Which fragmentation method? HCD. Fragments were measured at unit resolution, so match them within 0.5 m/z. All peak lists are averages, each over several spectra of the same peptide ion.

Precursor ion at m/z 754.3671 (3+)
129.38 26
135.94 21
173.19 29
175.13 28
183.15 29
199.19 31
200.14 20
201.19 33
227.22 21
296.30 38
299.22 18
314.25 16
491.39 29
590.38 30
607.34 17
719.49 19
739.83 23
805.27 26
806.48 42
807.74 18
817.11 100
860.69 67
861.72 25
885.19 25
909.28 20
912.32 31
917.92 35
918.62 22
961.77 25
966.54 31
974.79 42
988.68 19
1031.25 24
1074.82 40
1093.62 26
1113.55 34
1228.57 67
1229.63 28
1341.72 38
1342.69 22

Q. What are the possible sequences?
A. ISLIDSPGHIDFC(+57.02)SEVSSAAR - 99%

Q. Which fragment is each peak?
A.
  817.11 y15^2+
  860.69 y16^2+
  1228.57 y11
  974.79 y18^2+
  806.48 y8
  1074.82 y20^2+
  296.30 b3-H2O
  1341.72 y12
  917.92 y17^2+
  1113.55 y10
  201.19 b2
  966.54 y9
  590.38 y6
  491.39 y5
  183.15 b2-H2O
  173.19 a2
  1229.63 y11 M+1
  175.13 y1
  1031.25 y19^2+
  739.83 y13^2+
  1342.69 y12 M+1
  719.49 y7
  299.22 y3-H2O
  314.25 b3

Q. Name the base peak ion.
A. The signal at m/z 817.11 corresponds to y15^2+, namely the last 15 residues (PGHIDFCSEVSSAAR), charge 2+.